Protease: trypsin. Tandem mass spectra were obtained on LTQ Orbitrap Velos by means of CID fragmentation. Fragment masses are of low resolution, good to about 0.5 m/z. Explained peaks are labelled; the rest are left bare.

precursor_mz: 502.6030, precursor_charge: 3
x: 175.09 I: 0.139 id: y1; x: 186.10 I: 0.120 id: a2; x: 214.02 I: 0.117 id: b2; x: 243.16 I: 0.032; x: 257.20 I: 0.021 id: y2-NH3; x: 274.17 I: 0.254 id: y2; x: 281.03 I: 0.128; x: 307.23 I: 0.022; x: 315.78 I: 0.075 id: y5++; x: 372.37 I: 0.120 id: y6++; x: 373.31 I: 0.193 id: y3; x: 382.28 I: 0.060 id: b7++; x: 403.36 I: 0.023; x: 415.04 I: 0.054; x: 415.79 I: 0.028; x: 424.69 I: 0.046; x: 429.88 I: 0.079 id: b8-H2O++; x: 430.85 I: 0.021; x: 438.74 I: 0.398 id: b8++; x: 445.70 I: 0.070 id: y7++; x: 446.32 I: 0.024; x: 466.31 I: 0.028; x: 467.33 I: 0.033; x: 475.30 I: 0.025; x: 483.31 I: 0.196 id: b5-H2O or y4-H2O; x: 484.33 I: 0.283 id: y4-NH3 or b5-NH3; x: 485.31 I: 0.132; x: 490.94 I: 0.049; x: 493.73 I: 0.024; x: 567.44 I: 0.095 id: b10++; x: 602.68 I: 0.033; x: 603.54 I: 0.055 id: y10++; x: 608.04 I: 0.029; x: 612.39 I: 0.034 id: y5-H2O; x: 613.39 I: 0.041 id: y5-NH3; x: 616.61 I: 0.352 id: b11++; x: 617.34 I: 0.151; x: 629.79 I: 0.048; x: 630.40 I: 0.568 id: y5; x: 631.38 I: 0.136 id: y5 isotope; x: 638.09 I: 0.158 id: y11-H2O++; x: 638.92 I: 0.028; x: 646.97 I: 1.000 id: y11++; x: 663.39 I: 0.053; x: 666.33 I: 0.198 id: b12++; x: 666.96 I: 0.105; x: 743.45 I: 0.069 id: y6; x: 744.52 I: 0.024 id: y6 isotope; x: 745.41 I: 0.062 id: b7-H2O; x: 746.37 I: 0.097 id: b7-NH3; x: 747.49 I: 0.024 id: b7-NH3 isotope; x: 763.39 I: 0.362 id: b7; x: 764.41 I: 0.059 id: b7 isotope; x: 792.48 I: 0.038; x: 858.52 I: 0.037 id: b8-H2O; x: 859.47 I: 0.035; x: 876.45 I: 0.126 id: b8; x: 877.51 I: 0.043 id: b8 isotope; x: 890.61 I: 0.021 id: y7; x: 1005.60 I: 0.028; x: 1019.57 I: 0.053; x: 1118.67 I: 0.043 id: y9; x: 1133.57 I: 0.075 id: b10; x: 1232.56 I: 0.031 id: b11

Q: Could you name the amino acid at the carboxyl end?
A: Arginine, symbol R.

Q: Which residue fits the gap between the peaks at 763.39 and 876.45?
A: Peak-to-peak difference 113.06; matches leucine or isoleucine (L/I), residue mass 113.08.

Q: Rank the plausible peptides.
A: NVSSLDFLEQVVR
Estimated confidence: high